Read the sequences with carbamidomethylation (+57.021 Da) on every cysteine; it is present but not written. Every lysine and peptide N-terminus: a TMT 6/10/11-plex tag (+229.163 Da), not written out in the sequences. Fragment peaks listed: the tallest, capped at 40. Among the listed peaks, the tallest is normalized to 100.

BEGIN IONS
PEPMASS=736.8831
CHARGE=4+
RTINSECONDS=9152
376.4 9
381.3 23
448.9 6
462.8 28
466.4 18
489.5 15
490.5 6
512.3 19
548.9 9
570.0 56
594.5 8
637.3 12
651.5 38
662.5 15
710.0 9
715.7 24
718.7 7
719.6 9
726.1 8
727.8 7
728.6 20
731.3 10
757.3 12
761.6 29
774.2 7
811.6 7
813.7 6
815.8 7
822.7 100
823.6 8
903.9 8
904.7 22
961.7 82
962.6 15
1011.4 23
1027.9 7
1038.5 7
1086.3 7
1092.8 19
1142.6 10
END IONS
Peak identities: -
Rank 1: unknown

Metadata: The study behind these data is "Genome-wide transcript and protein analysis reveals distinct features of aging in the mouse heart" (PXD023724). Material from Mus musculus was analysed. Experimental condition: strain: Diversity Outbred; material: heart; mixed in run: 10 mice of ages 6, 12 and 18 months, both sexes. Digest: trypsin. Instrument: Orbitrap Fusion; fragmentation: CID. Expect fragment mass errors of up to 0.5 m/z.